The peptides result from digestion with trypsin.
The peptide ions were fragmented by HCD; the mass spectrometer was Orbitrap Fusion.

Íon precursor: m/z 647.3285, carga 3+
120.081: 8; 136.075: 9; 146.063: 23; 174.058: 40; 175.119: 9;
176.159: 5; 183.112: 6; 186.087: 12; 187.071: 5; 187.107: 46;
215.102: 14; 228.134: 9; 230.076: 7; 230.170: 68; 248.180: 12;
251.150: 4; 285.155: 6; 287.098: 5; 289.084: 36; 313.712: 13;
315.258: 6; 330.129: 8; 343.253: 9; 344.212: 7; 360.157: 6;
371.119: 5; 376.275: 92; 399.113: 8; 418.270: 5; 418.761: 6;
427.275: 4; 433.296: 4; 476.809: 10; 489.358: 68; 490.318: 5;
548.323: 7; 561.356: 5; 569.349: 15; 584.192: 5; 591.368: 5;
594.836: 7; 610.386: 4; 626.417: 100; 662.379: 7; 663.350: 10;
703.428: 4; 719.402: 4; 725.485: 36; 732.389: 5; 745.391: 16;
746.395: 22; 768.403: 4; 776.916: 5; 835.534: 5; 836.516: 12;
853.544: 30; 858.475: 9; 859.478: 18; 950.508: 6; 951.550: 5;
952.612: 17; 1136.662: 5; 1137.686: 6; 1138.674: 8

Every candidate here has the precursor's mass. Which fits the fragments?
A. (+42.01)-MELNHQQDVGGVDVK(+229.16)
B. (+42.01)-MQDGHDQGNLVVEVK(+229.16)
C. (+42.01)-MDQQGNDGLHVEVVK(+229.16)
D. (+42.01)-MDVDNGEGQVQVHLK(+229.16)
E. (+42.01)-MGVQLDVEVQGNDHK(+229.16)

Best fit: D
Matched ions (b and y): 2 for A, 2 for B, 3 for C, 16 for D and 2 for E.

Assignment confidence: almost certain
Peak assignments: a1 (146.063), b1 (174.058), int. GQ (186.087), int. GE (187.071), int. DV-CO (187.107), int. DV (215.102), int. QV (228.134), int. DN (230.076), cleaved tag (230.170), int. HL (251.150), int. GQV (285.155), int. DNG (287.098), b2 (289.084), y3²⁺ (313.712), int. DVD (330.129), a3 (360.157), y1 (376.275), y5-NH3²⁺ (418.761), y5²⁺ (427.275), y6²⁺ (476.809), y2 (489.358), y8²⁺ (569.349), y3 (626.417), y10²⁺ (662.379), y11²⁺ (719.402), y4 (725.485), y12-NH3²⁺ (768.403), y12²⁺ (776.916), y5-NH3 (836.516), y5 (853.544), y6 (952.612), y8 (1137.686)